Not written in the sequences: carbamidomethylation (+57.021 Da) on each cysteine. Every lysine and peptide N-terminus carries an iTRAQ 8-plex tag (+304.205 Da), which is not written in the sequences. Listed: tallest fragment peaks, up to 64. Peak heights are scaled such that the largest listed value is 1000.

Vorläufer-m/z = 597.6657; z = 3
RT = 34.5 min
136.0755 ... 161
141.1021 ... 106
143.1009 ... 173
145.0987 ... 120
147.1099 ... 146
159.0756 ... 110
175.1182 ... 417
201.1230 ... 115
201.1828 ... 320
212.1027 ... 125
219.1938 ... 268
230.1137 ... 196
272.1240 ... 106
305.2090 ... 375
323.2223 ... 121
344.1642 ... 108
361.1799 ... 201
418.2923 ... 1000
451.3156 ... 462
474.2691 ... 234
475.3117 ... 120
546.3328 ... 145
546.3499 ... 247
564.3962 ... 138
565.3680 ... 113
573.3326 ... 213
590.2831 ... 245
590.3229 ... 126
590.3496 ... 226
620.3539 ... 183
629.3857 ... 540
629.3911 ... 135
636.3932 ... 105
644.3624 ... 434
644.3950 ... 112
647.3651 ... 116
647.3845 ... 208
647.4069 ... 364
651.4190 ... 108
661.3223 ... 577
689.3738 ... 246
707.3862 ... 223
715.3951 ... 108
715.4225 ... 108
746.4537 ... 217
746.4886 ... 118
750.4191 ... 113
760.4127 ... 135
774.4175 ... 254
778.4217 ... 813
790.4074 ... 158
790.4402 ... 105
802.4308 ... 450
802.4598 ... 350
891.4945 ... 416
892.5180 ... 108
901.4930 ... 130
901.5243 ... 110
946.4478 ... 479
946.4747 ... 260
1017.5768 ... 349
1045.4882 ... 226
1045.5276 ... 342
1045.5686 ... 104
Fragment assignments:
mz,ion
175.1182,y1 +R
361.1799,y3 +GE
590.2831,y5 +TQ
661.3223,y6 +A
946.4478,y9 +GDI
1045.5276,y10 +V
418.2923,b1 +I
546.3499,b2 +Q
647.4069,b3 +T
746.4537,b4 +V
1017.5768,b7 +VGD
629.3911,b3-H2O
272.1240,internal VGD
305.2090,whole tag
Best match: IQTVVGDIATQGER
Confidence in the match: 0.65
Could also be: IQTVVGDLATQGER (0.35)
The sequence fits with Ile and with Leu.

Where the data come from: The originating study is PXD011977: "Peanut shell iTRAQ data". Species of origin: Arachis hypogaea. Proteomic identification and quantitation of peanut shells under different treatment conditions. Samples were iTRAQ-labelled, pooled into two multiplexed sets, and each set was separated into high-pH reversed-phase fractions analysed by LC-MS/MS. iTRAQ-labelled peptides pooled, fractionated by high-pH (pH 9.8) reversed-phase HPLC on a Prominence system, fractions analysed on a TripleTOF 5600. The sample: run type: fraction series; material: shell; extract: high-pH reversed-phase peptide fraction; itraq channels: mixed treatment conditions. Digested with trypsin. Mass spectrometer: TripleTOF 5600.